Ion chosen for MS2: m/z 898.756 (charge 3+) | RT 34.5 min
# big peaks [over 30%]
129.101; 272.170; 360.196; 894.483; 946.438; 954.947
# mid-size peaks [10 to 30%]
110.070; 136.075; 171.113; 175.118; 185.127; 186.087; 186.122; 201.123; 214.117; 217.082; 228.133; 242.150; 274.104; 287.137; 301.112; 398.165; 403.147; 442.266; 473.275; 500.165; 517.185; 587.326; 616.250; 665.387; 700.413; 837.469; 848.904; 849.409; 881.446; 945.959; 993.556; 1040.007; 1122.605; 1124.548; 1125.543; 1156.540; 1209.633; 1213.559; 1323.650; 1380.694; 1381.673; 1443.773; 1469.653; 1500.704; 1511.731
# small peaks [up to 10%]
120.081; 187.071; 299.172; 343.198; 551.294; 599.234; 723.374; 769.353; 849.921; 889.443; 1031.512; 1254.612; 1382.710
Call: TDGENVGLPDGQMGNSEVGHLNIGAGR - 99%
Modified residues: none
Formula: C109H176N36O42S
Calculated monoisotopic mass: 2693.2464 Da
Bond coverage: 20 of 26
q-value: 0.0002
Measured neutral mass: 2693.246 Da
Fragment matches:
y19²⁺	954.947
y9	894.483
y19-NH3²⁺	946.438
y4	360.196
y14	1380.694
y17²⁺+i	849.409
LN internal	228.133
y6	587.326
y1	175.118
y10	993.556
PDGQ internal	398.165
y17²⁺	848.904
y12	1209.633
NV internal	214.117
y21²⁺	1040.007
y8	837.469
y15	1511.731
y7	700.413
b6	616.250
GEN internal	301.112
y5	473.275
immonium H	110.070
IGA internal	242.150
NV-CO internal	186.122
b5	517.185
y13	1323.650
y11	1122.605
b4	403.147
b2	217.082
b5-NH3	500.165
GL internal	171.113
GQ internal	186.087
b3	274.104
y19-H2O²⁺	945.959
GE internal	187.071
IGAG internal	299.172
y21-NH3²⁺	1031.512
b6-NH3	599.234

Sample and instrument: Sample conditions: organism: human gut metagenome; material: feces (ex vivo cultured gut microbiota). Cleaved with trypsin. MS instrument: Orbitrap Exploris 480 | fragmentation: HCD.